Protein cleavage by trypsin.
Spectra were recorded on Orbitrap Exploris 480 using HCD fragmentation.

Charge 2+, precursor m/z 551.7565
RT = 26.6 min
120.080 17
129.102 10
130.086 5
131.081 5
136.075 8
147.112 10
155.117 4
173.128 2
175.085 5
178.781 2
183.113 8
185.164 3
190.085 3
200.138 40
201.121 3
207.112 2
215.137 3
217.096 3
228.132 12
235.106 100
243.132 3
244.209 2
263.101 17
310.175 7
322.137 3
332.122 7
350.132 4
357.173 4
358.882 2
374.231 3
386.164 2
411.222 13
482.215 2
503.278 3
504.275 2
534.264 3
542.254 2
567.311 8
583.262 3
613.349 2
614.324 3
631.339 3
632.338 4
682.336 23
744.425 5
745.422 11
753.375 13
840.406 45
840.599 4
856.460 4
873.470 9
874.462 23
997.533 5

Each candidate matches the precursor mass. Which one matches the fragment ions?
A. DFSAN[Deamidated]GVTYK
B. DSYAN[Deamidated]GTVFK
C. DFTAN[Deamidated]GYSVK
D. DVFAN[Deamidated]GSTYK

Answer: A, DFSAN[Deamidated]GVTYK.

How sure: 99%
Peak labels: {"120.080": "imm F", "129.102": "y1-H2O", "130.086": "y1-NH3", "136.075": "imm Y", "147.112": "y1", "173.128": "int VT-CO", "183.113": "int VT-H2O", "201.121": "int VT", "235.106": "a2", "263.101": "b2", "310.175": "y2", "322.137": "a3", "332.122": "b3-H2O", "350.132": "b3", "411.222": "y3", "567.311": "y5", "682.336": "y6", "753.375": "y7", "840.406": "y8"}